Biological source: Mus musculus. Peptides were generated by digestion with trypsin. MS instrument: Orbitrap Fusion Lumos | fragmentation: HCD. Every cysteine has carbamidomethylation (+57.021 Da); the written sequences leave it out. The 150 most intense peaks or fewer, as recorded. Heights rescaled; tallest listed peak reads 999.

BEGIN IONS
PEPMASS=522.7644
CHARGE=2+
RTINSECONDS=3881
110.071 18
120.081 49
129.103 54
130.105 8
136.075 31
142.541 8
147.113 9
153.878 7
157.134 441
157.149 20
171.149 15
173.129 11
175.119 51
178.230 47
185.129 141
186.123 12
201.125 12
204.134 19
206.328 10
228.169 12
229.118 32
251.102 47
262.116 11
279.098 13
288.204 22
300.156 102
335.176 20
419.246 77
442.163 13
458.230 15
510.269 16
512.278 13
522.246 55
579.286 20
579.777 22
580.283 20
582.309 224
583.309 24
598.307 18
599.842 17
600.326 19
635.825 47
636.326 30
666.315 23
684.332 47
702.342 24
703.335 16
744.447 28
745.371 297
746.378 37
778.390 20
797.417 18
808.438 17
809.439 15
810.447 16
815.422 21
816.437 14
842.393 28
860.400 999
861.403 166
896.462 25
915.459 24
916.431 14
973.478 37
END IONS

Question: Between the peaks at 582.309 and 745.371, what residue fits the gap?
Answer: The gap is 163.062, which matches tyrosine (Y), residue mass 163.063.

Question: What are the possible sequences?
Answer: ALDYYMLR
Est. probability: 0.99
Other contenders: none close

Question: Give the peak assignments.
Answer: 175.119 y1+, 288.204 y2+, 419.246 y3+, 582.309 y4+, 745.371 y5+, 860.400 y6+, 973.478 y7+, 185.129 b2+, 300.156 b3+, 842.393 y6-H2O+, 157.134 a2+, 201.125 internal LD-CO, 229.118 internal LD, 251.102 internal DY-CO, 279.098 internal DY, 442.163 internal DYY, 136.075 immonium Y, 583.309 y4+ isotope, 746.378 y5+ isotope, 861.403 y6+ isotope

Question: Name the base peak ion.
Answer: m/z 860.400, ion y6+, the last 6 residues (DYYMLR), charge 1+.

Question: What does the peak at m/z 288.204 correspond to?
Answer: The identity of the m/z 288.204 peak is y2+: the last 2 residues (LR), charge 1+.